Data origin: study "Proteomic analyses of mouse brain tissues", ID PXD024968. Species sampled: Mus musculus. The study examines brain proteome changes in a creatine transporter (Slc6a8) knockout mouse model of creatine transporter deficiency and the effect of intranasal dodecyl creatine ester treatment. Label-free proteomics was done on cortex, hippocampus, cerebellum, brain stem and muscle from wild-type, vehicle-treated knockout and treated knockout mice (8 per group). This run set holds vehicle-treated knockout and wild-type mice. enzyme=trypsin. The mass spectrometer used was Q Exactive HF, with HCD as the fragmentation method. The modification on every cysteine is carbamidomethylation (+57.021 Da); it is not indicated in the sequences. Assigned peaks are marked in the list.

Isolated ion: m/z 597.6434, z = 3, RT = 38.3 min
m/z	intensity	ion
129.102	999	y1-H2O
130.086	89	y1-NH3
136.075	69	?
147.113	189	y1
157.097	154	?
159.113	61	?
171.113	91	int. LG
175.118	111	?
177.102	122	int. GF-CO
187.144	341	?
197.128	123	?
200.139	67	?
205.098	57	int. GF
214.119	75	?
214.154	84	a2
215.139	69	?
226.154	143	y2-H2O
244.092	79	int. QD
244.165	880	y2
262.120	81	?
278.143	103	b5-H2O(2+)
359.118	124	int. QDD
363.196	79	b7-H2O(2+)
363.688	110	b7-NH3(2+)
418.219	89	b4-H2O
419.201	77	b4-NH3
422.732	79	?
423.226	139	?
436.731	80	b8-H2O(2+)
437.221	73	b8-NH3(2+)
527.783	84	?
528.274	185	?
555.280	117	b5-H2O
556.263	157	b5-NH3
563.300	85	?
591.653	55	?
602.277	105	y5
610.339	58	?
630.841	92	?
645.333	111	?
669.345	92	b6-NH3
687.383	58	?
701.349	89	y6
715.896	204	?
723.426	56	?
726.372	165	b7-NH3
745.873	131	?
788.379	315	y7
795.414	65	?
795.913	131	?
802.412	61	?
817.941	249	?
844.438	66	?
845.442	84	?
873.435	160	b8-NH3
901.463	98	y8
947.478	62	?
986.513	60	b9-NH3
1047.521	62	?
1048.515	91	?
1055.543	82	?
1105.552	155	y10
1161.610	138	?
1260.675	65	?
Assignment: QLGHHIGFLSVQDDPK
Estimated probability: 99%
Molecular formula: C80H123N23O24; Calculated mass: 1789.9111 Da; Share of listed intensity explained: 58%; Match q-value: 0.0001; Protein: Nebulin (Neb, A0A571BF58); Position in protein: 2310-2325; Order not fixed by the main ion series: Q1-I6, G7-F8, Q12-D14